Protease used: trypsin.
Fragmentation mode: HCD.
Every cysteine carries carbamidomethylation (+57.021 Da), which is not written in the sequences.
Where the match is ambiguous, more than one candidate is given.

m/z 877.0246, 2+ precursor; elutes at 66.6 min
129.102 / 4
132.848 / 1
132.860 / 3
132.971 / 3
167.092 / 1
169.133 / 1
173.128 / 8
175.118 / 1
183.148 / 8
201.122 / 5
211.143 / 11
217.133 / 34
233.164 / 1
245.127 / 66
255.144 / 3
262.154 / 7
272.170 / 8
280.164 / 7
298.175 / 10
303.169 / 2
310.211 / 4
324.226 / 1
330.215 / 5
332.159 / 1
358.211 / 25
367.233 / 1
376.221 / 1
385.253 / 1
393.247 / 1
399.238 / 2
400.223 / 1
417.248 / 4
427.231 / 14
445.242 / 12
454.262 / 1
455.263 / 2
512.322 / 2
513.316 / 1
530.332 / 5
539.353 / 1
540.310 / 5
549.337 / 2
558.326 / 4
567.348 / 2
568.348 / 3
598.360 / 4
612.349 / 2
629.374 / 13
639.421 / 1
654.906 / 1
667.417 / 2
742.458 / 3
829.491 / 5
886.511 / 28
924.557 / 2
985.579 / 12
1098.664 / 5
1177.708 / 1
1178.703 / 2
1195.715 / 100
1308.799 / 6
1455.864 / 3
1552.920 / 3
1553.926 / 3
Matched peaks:
- 173.128: a2
- 175.118: y1
- 183.148: internal LP-28
- 201.122: b2
- 211.143: internal LP
- 217.133: internal PF-28
- 245.127: internal PF
- 255.144: y2-17
- 272.170: y2
- 280.164: b3-18
- 298.175: b3
- 310.211: internal PLV
- 324.226: internal LPL
- 358.211: internal LPF
- 367.233: internal PLVG
- 385.253: y3
- 417.248: a4
- 427.231: b4-18
- 445.242: b4
- 454.262: internal PLVGS
- 455.263: internal PFLP
- 530.332: a5
- 558.326: b5
- 567.348: internal PLVGSL
- 568.348: internal PFLPL
- 598.360: y11(2+)
- 612.349: y5-17
- 629.374: y5
- 654.906: y12(2+)
- 667.417: internal PFLPLV
- 742.458: y6
- 829.491: y7
- 886.511: y8
- 924.557: b9
- 985.579: y9
- 1098.664: y10
- 1177.708: y11-18
- 1178.703: y11-18 M+1
- 1195.715: y11
- 1308.799: y12
- 1455.864: y13
- 1552.920: y14
- 1553.926: y14 M+1
Peptide: SLPFLPLVGSLPFLPR (99%)
Monoisotopic mass: 1752.0338 Da | Error: +0.5 ppm | Backbone bonds with an ion: 13 of 15 | Measured neutral mass: 1752.035 Da | Order not shown by the fragments: S1-L2, P12-F13